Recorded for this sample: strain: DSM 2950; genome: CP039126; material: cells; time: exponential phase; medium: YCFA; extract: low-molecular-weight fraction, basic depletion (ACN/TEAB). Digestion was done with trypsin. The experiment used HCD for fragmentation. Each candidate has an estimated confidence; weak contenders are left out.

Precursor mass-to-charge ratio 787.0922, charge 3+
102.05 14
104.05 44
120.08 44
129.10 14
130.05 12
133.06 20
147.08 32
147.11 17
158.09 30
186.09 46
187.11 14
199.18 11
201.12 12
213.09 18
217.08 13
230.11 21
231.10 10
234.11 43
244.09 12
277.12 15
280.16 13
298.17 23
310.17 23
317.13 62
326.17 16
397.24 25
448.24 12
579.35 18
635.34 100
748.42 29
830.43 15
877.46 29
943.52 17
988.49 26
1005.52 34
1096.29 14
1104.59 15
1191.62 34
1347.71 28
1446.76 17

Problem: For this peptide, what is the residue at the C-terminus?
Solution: Lysine, K.

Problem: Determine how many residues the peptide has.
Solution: 22 residues long.

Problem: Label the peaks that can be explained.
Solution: 102.05 immonium E, 104.05 immonium M, 129.10 y1-H2O, 147.08 y2-NH3(2+), 147.11 y1, 158.09 a2, 186.09 b2, 187.11 internal VS, 201.12 internal SI, 213.09 internal PD, 280.16 internal PSI-H2O, 298.17 internal PSI, 310.17 y2, 317.13 b3, 326.17 internal LPD, 397.24 internal PSIV, 635.34 y5, 748.42 y6, 877.46 y7, 988.49 y8-NH3, 1005.52 y8, 1104.59 y9, 1191.62 y10, 1347.71 y12

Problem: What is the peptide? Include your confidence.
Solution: NAMPSIVSIVGVSVQELPDIYK
ID confidence: 99%
Alternative assignments: -

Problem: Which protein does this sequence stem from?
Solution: Trypsin-like serine protease (GXM18_22420, A0ABX6JKZ1), residues 150 to 171.

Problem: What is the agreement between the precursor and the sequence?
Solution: theoretical_mz=787.0908; error=+1.8 ppm.

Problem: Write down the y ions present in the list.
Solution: y1, y2, y5, y6, y7, y8, y9, y10 and y12.

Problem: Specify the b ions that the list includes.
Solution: b2 and b3.